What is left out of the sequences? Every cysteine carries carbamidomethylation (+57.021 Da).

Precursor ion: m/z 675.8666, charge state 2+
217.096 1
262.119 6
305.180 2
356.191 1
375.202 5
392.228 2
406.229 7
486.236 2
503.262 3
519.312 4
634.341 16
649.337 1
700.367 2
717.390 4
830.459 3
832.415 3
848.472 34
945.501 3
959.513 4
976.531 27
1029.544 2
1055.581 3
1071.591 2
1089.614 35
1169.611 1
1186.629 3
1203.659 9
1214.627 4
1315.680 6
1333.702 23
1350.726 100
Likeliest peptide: FNLQK[+86.0368]DITSAK (prob. 90%)
Formula: C60H99N15O20
Precursor mass error: -0.3 ppm
Share of listed intensity explained: 85%
Cleavages seen: 8 of 10
Neutral mass: 1349.719 Da
Ions assigned: b2 262.119; y3 305.180; int NLQ 356.191; b3 375.202; y4 406.229; b4-NH3 486.236; b4 503.262; y5 519.312; y6 634.341; b5-NH3 700.367; b5 717.390; y7-H2O 830.459; b6 832.415; y7 848.472; b7 945.501; y8-NH3 959.513; y8 976.531; y9 1089.614; y10 1203.659; parent 1350.726

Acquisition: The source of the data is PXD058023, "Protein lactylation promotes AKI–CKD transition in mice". The material is from Mus musculus. Recorded for this sample: material: kidney. The peptides result from digestion with trypsin. Analysis was carried out on timsTOF Pro. The software merged each recognised isotope cluster into one peak at charge 1.